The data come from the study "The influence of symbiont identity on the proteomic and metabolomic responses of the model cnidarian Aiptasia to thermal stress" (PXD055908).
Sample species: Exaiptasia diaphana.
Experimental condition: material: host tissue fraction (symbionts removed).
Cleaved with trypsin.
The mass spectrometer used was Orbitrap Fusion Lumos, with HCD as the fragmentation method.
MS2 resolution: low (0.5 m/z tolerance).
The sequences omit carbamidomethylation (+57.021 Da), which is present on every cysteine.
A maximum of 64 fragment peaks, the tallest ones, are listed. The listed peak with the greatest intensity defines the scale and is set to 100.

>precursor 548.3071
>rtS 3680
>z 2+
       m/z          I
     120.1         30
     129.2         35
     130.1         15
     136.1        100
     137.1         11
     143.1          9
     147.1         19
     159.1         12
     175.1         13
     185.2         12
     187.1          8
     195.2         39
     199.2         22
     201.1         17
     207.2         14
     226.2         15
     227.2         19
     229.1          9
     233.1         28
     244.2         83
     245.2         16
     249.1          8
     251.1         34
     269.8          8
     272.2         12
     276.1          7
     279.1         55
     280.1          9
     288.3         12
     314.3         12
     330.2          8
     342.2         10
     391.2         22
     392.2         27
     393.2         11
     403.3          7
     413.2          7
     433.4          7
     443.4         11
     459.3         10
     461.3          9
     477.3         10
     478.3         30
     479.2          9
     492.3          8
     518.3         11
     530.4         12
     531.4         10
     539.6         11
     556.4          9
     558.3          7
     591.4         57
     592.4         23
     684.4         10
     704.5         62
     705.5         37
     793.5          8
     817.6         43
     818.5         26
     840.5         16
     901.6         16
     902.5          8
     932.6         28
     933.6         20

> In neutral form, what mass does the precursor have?
In daltons, 1094.600, from (m/z − 1.00728) × 2.

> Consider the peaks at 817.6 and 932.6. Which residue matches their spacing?
Here the gap is 115.0, a match for aspartate (D) with its residue mass of 115.0.

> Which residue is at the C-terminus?
The residue is lysine (K).

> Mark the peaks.
y1 +K 147.1 | y2 +P 244.2 | y3 +F 391.2 | y4 +S 478.3 | y5 +L 591.4 | y6 +L 704.5 | y7 +I 817.6 | y8 +D 932.6 | b2 +YD 279.1 | b3 +I 392.2 | y1-H2O 129.2 | y2-H2O 226.2 | y2-NH3 227.2 | a2 251.1 | a4 477.3 | precursor-H2O^2 539.6 | F immonium 120.1 | y4 iso1 479.2 | y5 iso1 592.4 | y7 iso1 818.5 | y8 iso1 933.6

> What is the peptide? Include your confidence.
YDILLSFPK
Confidence: near certain, 99%